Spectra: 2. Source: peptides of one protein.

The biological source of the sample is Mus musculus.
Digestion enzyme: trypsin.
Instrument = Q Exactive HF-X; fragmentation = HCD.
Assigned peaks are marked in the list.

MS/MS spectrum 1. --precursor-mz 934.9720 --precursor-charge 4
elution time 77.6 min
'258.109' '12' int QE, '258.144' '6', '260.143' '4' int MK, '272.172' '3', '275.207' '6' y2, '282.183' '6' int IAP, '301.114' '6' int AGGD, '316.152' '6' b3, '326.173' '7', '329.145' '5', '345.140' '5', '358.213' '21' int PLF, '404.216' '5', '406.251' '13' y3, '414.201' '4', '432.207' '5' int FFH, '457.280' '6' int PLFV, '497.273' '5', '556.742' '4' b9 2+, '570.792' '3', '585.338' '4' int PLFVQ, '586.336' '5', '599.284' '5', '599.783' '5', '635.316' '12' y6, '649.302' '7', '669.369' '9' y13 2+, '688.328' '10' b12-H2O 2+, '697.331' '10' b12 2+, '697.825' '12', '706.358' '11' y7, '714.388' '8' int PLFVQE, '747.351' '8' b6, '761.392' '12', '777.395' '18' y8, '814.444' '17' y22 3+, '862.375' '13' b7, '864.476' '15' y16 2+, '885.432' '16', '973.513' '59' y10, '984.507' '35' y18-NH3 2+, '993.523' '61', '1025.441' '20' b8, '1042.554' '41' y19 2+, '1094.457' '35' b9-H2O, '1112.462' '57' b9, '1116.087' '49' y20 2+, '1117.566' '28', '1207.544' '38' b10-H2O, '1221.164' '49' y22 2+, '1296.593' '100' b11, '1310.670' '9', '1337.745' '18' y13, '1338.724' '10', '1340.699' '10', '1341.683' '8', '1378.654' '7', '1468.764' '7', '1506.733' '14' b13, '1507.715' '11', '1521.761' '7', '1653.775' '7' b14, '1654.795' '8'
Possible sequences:
#1 SDLFFHDYSIAPLFVQENYLHVKPVAAGGDMKK - 99%

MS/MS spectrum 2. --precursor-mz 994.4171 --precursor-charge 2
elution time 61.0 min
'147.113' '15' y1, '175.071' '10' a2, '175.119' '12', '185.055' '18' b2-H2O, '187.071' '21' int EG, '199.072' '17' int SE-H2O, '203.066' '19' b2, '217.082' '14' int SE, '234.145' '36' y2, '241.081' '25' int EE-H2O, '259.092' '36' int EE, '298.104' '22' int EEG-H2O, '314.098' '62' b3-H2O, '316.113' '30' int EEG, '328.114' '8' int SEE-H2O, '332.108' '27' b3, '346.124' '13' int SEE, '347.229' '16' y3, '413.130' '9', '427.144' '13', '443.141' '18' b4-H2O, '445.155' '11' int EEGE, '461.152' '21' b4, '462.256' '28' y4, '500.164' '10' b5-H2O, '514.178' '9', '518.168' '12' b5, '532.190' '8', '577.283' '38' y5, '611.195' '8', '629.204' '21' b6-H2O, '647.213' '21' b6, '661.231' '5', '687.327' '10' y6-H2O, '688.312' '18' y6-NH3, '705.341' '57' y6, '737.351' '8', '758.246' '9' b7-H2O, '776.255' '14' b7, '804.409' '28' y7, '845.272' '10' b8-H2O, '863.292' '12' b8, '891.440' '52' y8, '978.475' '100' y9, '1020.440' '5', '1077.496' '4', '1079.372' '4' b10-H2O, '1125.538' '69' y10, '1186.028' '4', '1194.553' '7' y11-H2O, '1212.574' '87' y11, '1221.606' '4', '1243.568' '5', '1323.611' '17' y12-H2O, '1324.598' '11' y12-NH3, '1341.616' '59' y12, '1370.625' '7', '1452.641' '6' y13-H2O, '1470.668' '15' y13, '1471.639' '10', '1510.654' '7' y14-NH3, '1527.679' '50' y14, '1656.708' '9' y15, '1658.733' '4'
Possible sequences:
#1 DSEEGEESFSSVQDDLSK - 99%

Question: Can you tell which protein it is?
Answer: Replication factor C subunit 1 (Rfc1, P35601).

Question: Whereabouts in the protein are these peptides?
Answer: DSEEGEESFSSVQDDLSK (243-260), SDLFFHDYSIAPLFVQENYLHVKPVAAGGDMKK (855-887).

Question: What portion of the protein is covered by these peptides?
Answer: They account for 51 of the protein's 1131 residues (5%).